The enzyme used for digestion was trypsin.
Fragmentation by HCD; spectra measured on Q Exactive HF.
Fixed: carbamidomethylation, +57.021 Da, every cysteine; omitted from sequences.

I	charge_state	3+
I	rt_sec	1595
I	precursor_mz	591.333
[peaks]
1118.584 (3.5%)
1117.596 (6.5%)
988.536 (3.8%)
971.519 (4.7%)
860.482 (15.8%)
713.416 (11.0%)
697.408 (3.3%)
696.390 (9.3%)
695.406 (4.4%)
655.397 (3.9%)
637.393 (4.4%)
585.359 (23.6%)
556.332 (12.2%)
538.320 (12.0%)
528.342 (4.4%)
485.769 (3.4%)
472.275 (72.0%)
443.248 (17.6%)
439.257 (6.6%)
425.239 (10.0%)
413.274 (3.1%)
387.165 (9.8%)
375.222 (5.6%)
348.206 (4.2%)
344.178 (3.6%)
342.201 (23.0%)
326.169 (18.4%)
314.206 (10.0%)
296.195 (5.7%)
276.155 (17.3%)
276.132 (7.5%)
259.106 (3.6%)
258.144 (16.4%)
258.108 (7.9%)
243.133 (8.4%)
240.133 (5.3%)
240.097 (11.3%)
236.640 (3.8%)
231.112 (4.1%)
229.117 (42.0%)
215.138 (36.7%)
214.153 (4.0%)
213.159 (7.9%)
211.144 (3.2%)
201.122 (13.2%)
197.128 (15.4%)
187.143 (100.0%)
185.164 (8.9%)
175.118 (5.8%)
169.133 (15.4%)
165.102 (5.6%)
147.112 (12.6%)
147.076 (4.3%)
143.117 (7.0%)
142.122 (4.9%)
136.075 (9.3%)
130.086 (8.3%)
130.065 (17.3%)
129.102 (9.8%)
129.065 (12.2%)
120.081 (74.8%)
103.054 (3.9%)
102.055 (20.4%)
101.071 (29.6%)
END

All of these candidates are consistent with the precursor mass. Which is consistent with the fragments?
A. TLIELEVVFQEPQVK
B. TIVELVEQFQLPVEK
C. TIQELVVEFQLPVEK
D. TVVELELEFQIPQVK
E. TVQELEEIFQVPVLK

B; TIVELVEQFQLPVEK.

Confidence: 99%
Fragment matches: 147.112: y1 | 276.155: y2 | 375.222: y3 | 472.275: y4 | 236.640: y4 2+ | 585.359: y5 | 713.416: y6 | 860.482: y7 | 988.536: y8 | 215.138: b2 | 314.206: b3 | 443.248: b4 | 556.332: b5 | 655.397: b6 | 129.102: y1-H2O | 130.086: y1-NH3 | 258.144: y2-H2O | 695.406: y6-H2O | 696.390: y6-NH3 | 348.206: y6-H2O 2+ | 971.519: y8-NH3 | 485.769: y8-H2O 2+ | 197.128: b2-H2O | 296.195: b3-H2O | 425.239: b4-H2O | 538.320: b5-H2O | 637.393: b6-H2O | 187.143: a2 | 185.164: internal IV-CO | 201.122: internal VE-CO | 211.144: internal LP | 213.159: internal IV | 229.117: internal VE | 240.097: internal EQ-H2O | 243.133: internal EL | 258.108: internal EQ | 276.132: internal QF | 326.169: internal PVE | 342.201: internal IVE | 439.257: internal LPVE | 101.071: imm(Q) | 102.055: imm(E) | 120.081: imm(F)